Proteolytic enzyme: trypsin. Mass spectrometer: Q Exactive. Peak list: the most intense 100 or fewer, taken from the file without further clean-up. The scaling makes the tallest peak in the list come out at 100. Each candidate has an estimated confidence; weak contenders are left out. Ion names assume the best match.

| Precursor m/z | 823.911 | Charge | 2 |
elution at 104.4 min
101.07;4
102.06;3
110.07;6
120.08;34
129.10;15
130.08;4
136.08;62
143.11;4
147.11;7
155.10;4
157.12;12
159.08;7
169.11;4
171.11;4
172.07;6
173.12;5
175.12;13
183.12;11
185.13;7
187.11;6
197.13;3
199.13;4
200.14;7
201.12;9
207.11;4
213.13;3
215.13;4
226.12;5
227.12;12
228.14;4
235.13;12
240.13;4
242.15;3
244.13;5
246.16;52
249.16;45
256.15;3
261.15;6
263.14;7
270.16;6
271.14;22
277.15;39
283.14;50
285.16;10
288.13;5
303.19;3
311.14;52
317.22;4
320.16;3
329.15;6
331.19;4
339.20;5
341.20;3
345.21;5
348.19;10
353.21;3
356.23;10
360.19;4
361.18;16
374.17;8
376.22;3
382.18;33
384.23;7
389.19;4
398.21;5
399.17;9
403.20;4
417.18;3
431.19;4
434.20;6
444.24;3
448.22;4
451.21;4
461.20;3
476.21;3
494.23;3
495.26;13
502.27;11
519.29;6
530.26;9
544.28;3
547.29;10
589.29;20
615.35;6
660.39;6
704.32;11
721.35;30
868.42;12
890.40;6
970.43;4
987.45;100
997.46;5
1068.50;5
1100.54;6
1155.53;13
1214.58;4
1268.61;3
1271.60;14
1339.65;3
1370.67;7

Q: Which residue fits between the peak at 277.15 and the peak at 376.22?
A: A gap of 99.07 fits valine (V), residue mass 99.07.

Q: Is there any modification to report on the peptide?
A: Negative.

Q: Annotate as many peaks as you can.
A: 175.12 -> y1 | 246.16 -> y2 | 361.18 -> y3 | 476.21 -> y4 | 589.29 -> y5 | 704.32 -> y6 | 890.40 -> y7 | 987.45 -> y8 | 494.23 -> y8²⁺ | 1100.54 -> y9 | 1214.58 -> y10 | 1271.60 -> y11 | 1370.67 -> y12 | 277.15 -> b2 | 376.22 -> b3 | 547.29 -> b5 | 970.43 -> y8-NH3 | 530.26 -> b5-NH3 | 249.16 -> a2 | 519.29 -> a5 | 271.14 -> int(VGN) | 285.16 -> int(GNI) | 320.16 -> int(YVG) | 434.20 -> int(YVGN) | 136.08 -> imm. Y

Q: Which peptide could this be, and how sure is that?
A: IYVGNIPWDIDDAR
Match probability: 0.99
Not ruled out: none found